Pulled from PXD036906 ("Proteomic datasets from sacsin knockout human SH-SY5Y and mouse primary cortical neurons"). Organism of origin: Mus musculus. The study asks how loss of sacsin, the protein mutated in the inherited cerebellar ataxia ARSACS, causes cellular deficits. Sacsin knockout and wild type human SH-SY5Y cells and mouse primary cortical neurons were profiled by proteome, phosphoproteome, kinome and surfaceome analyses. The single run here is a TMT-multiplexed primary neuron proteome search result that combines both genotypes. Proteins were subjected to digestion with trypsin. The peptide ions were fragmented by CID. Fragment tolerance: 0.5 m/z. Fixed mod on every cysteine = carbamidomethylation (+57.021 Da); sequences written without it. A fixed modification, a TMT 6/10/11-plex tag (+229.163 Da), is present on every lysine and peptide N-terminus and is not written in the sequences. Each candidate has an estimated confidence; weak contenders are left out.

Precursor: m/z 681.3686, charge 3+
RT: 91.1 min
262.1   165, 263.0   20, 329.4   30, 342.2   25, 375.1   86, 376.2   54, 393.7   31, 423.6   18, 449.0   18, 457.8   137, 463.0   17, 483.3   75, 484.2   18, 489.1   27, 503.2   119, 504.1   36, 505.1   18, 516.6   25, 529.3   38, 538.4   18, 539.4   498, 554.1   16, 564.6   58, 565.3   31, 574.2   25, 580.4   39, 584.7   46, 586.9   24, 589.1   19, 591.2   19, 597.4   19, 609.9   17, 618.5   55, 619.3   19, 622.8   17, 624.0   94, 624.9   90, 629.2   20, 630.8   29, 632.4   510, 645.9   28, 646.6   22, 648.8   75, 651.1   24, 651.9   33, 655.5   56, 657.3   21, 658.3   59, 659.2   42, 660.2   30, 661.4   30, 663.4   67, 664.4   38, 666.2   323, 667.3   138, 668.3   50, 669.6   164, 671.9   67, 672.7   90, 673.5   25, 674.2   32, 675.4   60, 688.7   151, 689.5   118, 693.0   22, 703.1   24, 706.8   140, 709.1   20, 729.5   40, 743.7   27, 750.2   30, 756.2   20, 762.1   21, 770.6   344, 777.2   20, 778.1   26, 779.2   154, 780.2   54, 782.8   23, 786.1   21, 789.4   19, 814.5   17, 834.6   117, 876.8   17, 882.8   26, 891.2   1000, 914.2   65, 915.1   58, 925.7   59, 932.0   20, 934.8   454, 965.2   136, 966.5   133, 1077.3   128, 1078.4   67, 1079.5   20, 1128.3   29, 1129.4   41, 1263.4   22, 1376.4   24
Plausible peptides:
1) VSLEQQYWLYQLSR (secure)
Elemental formula: C92[13C]4H145N22[15N]O26 | Calculated mass: 2041.0836 Da | Precursor mass error: +0.2 ppm | Matched intensity: 63% | Backbone bonds with an ion: 11 of 13 | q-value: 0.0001 | Measured neutral mass: 2041.084 Da
What each peak is:
891.2 b12 2+
632.4 b8 2+
539.4 b7 2+
934.8 b13 2+
770.6 b10 2+
666.2 y5
262.1 y2
779.2 y6
688.7 b9 2+
667.3 y5 M+1
457.8 b6 2+
965.2 y7
1077.3 b7
503.2 y4
834.6 b11 2+
375.1 y3
483.3 y7 2+
1078.4 b7 M+1
914.2 b6
658.3 b4
780.2 y6 M+1
529.3 b3
504.1 y4 M+1
1376.4 b9
1263.4 b8
786.1 b5